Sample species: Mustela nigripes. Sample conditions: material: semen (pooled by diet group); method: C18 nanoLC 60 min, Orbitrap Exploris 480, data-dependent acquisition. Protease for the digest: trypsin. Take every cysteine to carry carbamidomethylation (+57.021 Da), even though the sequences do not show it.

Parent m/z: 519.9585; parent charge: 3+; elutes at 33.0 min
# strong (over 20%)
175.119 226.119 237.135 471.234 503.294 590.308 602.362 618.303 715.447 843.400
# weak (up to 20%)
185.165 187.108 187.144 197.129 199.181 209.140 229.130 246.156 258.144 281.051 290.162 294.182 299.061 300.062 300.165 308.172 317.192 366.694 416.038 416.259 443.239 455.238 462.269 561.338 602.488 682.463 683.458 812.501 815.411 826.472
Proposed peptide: HVAYFPQIVSVAAR
Confidence: 0.99
Chemical formula: C73H112N20O18
Monoisotopic mass: 1556.8463 Da
Precursor error: +4.7 ppm
Intensity explained: 80%
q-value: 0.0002
Measured neutral mass: 1556.854 Da
Residues whose order the peaks leave open: H1-V2, P6-Q7
Marked peaks: 618.30: b5; 602.36: y6; 503.29: y5; 715.45: y7; 226.12: PQ internal; 471.23: b4; 237.14: b2; 590.31: a5; 175.12: y1; 416.26: y4; 209.14: a2; 826.47: y8-NH3; 308.17: b3; 300.17: y3-NH3; 317.19: y3; 229.13: y2-NH3; 443.24: a4; 187.11: VS internal; 290.16: b3-H2O; 246.16: y2; 258.14: SVA internal; 462.27: y9-NH3^2+